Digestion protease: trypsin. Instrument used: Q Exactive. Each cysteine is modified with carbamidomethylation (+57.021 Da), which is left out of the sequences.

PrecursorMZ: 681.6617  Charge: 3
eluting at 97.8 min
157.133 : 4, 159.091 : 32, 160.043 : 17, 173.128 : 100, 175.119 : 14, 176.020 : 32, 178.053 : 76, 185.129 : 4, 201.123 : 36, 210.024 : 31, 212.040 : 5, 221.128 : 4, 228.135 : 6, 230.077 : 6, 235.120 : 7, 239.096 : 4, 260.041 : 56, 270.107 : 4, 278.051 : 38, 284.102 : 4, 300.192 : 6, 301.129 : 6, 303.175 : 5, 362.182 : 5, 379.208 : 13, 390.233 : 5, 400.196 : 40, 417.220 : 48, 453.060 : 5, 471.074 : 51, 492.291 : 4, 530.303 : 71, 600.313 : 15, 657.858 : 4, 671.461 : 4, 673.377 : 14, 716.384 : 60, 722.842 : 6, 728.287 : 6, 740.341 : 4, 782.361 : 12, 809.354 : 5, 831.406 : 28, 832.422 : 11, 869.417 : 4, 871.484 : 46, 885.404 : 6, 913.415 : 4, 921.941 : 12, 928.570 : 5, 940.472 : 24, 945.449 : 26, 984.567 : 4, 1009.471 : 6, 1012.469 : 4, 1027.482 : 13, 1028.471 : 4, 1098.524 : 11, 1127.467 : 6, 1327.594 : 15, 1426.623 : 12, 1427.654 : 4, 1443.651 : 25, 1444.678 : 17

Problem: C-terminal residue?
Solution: Arginine, symbol R.

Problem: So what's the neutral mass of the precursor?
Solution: 2041.963 Da; that is (m/z − 1.00728) times 3.

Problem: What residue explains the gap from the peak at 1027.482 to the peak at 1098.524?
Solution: For a gap of 71.042, the match is alanine (A), with residue mass 71.037.

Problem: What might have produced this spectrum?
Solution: SIVYHPGDASANDWLNQR, 99%

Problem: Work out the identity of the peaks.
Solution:
159.091  imm(W)
173.128  a2
175.119  y1
201.123  b2
228.135  internal-LN
230.077  internal-ND
235.120  internal-HP
270.107  internal-PGD
300.192  b3
301.129  internal-YH
303.175  y2
400.196  y3-NH3
417.220  y3
530.303  y4
600.313  b5
716.384  y5
782.361  y14-NH3++
831.406  y6
869.417  b8
913.415  y16-NH3++
921.941  y16++
945.449  y7
1009.471  b10-H2O
1027.482  b10
1098.524  b11
1327.594  b13
1426.623  y13-NH3
1443.651  y13

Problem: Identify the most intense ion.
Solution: The m/z 173.128 peak is a2, meaning the first 2 residues (SI), charge 1+, minus CO.

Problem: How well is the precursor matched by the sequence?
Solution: m/z (calc) = 681.6608; error = +1.3 ppm.

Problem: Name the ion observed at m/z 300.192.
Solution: m/z 300.192 is identified as b3, representing the first 3 residues (SIV), charge 1+.

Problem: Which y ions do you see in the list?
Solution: y1, y2, y3, y4, y5, y6, y7, y13 and y16.